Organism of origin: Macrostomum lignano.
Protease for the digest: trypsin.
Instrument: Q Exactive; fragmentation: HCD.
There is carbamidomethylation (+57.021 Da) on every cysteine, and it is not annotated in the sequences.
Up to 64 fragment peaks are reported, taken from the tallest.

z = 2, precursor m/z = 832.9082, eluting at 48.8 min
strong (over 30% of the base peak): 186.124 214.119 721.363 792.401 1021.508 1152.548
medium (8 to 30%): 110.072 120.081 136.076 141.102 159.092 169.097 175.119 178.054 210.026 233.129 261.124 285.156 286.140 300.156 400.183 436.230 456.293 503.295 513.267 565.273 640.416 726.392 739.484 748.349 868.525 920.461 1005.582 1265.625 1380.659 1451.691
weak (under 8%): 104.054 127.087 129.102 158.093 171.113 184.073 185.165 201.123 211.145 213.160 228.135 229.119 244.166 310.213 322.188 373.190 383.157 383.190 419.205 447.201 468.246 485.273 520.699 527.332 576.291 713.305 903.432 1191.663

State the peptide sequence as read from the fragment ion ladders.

Neutral precursor mass: 1663.802 Da, from m/z 832.9082 at charge 2+.

y series, C-terminal residue first, counted from water plus a proton (19.018):
y1 175.119: +156.101 = R
y2 322.188: +147.069 = F
y3 436.230: +114.042 = N
y4 565.273: +129.043 = E
y? 721.363: +156.090 = tentatively R, or G + V, order unknown
y? 792.401: +71.038 = A
y? 920.461: +128.060 = Q
y? 1021.508: +101.047 = T
y? 1152.548: +131.040 = M
y? 1265.625: +113.077 = L/I
y? 1380.659: +115.034 = D
y? 1451.691: +71.032 = A
Subtracting the last y ion from MH+: 213.12 = tentatively G + R, or N + V, order unknown

b-ion series, N-terminus onward, starting at 1.007 (a proton):
b2 214.119: +213.112 = tentatively G + R, or N + V, order unknown
b3 285.156: +71.037 = A
b4 400.183: +115.027 = D
b5 513.267: +113.084 = L/I

Together the steps give [213.112]ADLMTQA[156.090]ENFR, with each open stretch written as its mass. Each L may be isoleucine.

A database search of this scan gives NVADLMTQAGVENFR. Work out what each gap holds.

NV accounts for the 213.112 gap (calc. 213.111).
GV accounts for the 156.090 gap (calc. 156.090).
Its calculated mass is 1663.799 Da, and the precursor gives 1663.802.

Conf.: secure
Assignments: a2 = 186.124, b2 = 214.119, y9 = 1021.508, y10 = 1152.548, y7 = 792.401, y6 = 721.363, y1 = 175.119, y8 = 920.461, b4 = 400.183, y13 = 1451.691, y12 = 1380.659, y4 = 565.273, y3 = 436.230, y11 = 1265.625, int(ADL) = 300.156, b3 = 285.156, immonium F = 120.081, b5 = 513.267, int(VAD) = 286.140, a5 = 485.273, b4-NH3 = 383.157, y3-NH3 = 419.205, y2 = 322.188, immonium M = 104.054, y8-NH3 = 903.432, int(AGV) = 228.135, int(VA) = 171.113, int(DL-CO) = 201.123, int(DL) = 229.119, y1-NH3 = 158.093